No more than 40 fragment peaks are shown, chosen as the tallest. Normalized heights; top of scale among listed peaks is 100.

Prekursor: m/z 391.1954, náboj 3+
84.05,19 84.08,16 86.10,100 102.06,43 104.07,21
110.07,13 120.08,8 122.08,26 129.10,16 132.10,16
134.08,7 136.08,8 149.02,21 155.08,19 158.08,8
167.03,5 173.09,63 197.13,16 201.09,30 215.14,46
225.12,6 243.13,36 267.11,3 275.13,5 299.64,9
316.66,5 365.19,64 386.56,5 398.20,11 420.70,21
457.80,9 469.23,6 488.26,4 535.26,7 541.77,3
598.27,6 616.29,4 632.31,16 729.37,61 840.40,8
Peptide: AEIEPPHHEL (confident)
Formula: C52H78N14O17
Cleavages seen: 6 of 9
Source protein: STE20-like serine/threonine-protein kinase (SLK, Q9H2G2)
Position in protein: 229-238
Order not shown by the fragments: A1-E2, I3-E4, H8-E9
Peak annotations:
84.05,19(imm(E-H2O)) 84.08,16(unknown) 86.10,100(imm(L/I)) 102.06,43(imm(E)) 104.07,21(unknown)
110.07,13(imm(H)) 120.08,8(unknown) 122.08,26(unknown) 129.10,16(unknown) 132.10,16(y1)
134.08,7(unknown) 136.08,8(unknown) 149.02,21(unknown) 155.08,19(unknown) 158.08,8(unknown)
167.03,5(unknown) 173.09,63(a2) 197.13,16(unknown) 201.09,30(b2) 215.14,46(unknown)
225.12,6(unknown) 243.13,36(y2-H2O) 267.11,3(int HE) 275.13,5(int HH) 299.64,9(unknown)
316.66,5(y5^2) 365.19,64(y6^2) 386.56,5(unknown) 398.20,11(y3) 420.70,21(y7-H2O^2)
457.80,9(unknown) 469.23,6(int EIEP) 488.26,4(unknown) 535.26,7(y4) 541.77,3(y9-H2O^2)
598.27,6(int PPHHE) 616.29,4(unknown) 632.31,16(y5) 729.37,61(y6) 840.40,8(y7-H2O)

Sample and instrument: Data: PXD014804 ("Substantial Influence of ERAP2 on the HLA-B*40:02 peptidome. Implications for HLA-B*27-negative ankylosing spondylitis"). Sample source (organism): Homo sapiens. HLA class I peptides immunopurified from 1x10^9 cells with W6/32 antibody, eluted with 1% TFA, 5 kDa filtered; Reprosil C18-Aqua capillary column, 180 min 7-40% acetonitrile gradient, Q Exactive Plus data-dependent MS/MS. Conditions of this sample: strain: HMy2.C1R transfected with HLA-B*40:02; material: B lymphoblastoid cells; extract: HLA class I-bound peptides (W6/32 immunoaffinity, acid elution). The experiment did not involve protease digestion of the sample. Fragment ions were generated by HCD.